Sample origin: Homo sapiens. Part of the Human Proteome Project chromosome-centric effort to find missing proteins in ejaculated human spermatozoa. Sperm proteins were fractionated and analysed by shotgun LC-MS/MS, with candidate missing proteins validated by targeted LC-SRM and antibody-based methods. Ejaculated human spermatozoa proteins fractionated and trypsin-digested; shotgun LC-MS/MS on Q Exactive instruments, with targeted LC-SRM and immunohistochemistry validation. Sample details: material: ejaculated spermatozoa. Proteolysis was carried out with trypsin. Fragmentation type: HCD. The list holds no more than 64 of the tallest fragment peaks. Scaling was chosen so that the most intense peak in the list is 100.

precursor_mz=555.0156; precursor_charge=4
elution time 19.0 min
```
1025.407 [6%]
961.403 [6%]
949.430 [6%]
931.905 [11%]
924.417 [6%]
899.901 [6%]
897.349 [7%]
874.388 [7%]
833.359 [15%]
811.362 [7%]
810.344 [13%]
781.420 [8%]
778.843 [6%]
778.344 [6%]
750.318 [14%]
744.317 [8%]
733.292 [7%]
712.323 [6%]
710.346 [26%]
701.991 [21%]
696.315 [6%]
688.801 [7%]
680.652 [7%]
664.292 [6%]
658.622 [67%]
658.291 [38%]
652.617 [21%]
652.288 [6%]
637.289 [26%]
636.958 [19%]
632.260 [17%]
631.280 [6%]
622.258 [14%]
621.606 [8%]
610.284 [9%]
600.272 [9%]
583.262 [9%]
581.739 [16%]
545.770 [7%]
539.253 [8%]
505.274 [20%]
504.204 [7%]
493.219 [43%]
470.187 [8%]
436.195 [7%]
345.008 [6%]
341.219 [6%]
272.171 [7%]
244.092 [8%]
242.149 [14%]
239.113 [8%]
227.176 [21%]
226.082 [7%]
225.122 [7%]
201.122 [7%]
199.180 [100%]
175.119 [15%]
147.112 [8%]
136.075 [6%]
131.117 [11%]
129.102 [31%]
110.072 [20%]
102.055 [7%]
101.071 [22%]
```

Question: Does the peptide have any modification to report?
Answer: Yep: oxidation on M12 and carbamidomethylation on C17.

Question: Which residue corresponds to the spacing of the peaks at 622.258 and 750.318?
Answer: The observed gap, 128.060, agrees with the residue mass of glutamine (Q), 128.059.

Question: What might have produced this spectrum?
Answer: LLQDKDQLTHQM(ox)QEGTC(cam)R, probability 99%

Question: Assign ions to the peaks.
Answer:
101.071 imm(Q)
102.055 imm(E)
110.072 imm(H)
175.119 y1
199.180 a2
227.176 b2
239.113 TH internal
242.149 LQ internal
244.092 QD internal
436.195 y3
493.219 y4
504.204 y8-H2O²⁺
581.739 y9²⁺
583.262 y14³⁺
621.606 y15³⁺
622.258 y5
632.260 y10²⁺
664.292 y16³⁺
688.801 y11²⁺
701.991 y17³⁺
733.292 y6-NH3
744.317 y12-NH3²⁺
750.318 y6
778.344 y13-CH4SO²⁺
778.843 y13-CH4SO²⁺ 13C
810.344 y13²⁺
874.388 y14²⁺
897.349 y7
899.901 y15-CH4SO²⁺
931.905 y15²⁺
1025.407 y8

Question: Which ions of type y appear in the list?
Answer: y1, y3, y4, y5, y6, y7, y8, y9, y10, y11, y13, y14, y15, y16 and y17.

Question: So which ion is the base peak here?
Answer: m/z 199.180 is labelled a2, which refers to the first 2 residues (LL), charge 1+, minus CO.

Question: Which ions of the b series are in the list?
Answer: b2.

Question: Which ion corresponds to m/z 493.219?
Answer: That peak, m/z 493.219, is y4: the last 4 residues (GTCR), charge 1+.